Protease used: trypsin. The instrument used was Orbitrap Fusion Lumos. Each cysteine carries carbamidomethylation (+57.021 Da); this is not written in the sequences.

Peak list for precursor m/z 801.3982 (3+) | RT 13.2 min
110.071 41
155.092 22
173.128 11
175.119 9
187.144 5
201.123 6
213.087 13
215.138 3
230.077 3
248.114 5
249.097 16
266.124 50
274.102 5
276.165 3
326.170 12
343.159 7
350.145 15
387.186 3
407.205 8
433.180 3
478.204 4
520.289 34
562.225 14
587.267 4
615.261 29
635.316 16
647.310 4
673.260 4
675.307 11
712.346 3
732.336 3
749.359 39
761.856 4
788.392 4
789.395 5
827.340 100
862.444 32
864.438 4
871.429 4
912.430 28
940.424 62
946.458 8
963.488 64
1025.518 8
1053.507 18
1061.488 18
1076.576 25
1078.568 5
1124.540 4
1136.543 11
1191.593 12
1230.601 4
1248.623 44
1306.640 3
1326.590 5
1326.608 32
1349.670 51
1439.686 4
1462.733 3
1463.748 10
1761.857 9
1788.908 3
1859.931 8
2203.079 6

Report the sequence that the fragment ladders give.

The 3+ precursor ion, m/z 801.3982, has neutral mass 2401.173 Da.

Reading the y ions from the C-terminus, with water plus a proton (19.018) as the start:
y1 175.119: +156.101 = R
y2 276.165: +101.046 = T
y3 407.205: +131.040 = M
y4 520.289: +113.084 = L/I
y5 635.316: +115.027 = D
y6 749.359: +114.043 = N
y7 862.444: +113.085 = L/I
y8 963.488: +101.044 = T
y9 1076.576: +113.088 = L/I
y10 1191.593: +115.017 = D
y11 1248.623: +57.030 = G
y12 1349.670: +101.047 = T
From: last y ion; to: whole peptide (MH+); difference: 1052.51 = a gap of unknown composition

The b series is read from the N-terminus and starts from a proton (1.007):
b2 266.124: +265.117 = a gap (could be H + Q, in either order)
b4 478.204: +212.080 = a gap (could be D + P, in either order)
b5 615.261: +137.057 = H
b7 827.340: +212.079 = a gap (could be D + P, in either order)
b8 940.424: +113.084 = L/I
b9 1053.507: +113.083 = L/I
b 1326.608: +273.101 = a gap (could be C(+57.02) + L/I, or S + W, in either order)
b 1439.686: +113.078 = L/I

Together the steps give [265.117 Da][212.080 Da]H[212.079 Da]LLTGDLTLNDLMTR, with each open stretch written as its mass. Any L could be I.

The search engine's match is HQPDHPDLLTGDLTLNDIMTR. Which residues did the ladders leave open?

HQ accounts for the 265.117 gap (calc. 265.117).
PD accounts for the 212.080 gap (calc. 212.080).
PD accounts for the 212.079 gap (calc. 212.080).
Whole peptide: calculated 2401.170 Da, measured 2401.173.

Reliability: firm, 99%
Fragment matches: b7 827.340, y8 963.488, b8 940.424, y12 1349.670, b2 266.124, y11 1248.623, immonium H 110.071, y6 749.359, y4 520.289, y7 862.444, b12 1326.608, b5 615.261, a8 912.430, y9 1076.576, b9 1053.507, b2-NH3 249.097, y5 635.316, internal-PDH 350.145, internal-PDHPD 562.225, internal-PD 213.087, y10 1191.593, internal-PDL 326.170, b10-H2O 1136.543, internal-PDHPDL 675.307, y1 175.119, y3 407.205, a9 1025.518, y8-NH3 946.458, internal-LND 343.159, b2-H2O 248.114, internal-TGD 274.102, internal-LT-CO 187.144, a5 587.267, b4 478.204, y11-H2O 1230.601, b13 1439.686, y20-NH3^2 1124.540, internal-ND 230.077, y2 276.165, internal-LT 215.138, y6-NH3 732.336, internal-LTGD 387.186